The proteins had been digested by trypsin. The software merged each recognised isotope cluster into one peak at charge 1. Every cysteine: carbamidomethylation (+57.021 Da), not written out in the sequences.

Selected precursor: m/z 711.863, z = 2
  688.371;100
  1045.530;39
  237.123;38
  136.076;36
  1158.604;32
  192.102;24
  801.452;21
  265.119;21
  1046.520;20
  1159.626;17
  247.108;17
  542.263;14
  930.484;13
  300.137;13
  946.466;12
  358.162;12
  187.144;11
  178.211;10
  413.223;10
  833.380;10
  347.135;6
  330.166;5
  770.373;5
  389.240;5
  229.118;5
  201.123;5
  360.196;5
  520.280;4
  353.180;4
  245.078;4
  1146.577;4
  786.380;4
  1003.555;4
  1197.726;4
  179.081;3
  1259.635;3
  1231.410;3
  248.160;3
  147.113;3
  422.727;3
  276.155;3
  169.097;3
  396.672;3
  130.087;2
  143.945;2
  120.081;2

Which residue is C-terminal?
Lysine, written K.

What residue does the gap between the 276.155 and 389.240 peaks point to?
The spacing of 113.085 matches leucine or isoleucine (L/I), whose residue mass is 113.084.

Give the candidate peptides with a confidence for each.
YTLDELPAMLEK - confident

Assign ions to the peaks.
130.087,y1-NH3
136.076,imm. Y
147.113,y1
169.097,int. PA
201.123,int. LD-CO
229.118,int. LD
237.123,a2
245.078,int. DE
247.108,b2-H2O
265.119,b2
276.155,y2
300.137,int. PAM
330.166,int. TLD
358.162,int. LDE
360.196,b3-H2O
389.240,y3
413.223,int. LPAM
520.280,y4
542.263,int. PAMLE
688.371,y6
801.452,y7
1045.530,y9
1158.604,y10

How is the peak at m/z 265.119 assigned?
The signal at m/z 265.119 corresponds to b2, namely the first 2 residues (YT), charge 1+.